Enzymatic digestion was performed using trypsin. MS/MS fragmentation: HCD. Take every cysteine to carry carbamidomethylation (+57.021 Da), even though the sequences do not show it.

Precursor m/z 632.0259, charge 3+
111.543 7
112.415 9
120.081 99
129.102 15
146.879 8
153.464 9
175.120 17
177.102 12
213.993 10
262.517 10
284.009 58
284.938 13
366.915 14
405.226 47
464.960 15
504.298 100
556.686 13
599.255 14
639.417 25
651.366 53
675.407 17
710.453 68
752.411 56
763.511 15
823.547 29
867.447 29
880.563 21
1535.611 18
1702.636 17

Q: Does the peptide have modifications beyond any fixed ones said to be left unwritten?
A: No, nothing to report.

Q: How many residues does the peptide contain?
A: 17 residues long.

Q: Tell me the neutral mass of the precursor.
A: M = (m/z − 1.00728) × 3 = 1893.056 Da.

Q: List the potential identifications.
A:
* KLVINAALGFDTFVVMR | 0.99

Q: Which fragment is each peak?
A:
175.120 y1
405.226 y3
504.298 y4
651.366 y5
752.411 y6
867.447 y7
639.417 b6
710.453 b7
823.547 b8
880.563 b9
120.081 imm. F

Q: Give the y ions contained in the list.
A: y1, y3, y4, y5, y6 and y7.

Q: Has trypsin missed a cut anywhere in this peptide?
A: The sequence shows 1: after K1.

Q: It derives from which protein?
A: Ubiquitin-like modifier-activating enzyme ATG7 (ATG7, O95352), residues 493 to 509.

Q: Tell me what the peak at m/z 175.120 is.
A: m/z 175.120 corresponds to y1, i.e. the last residue (R), charge 1+.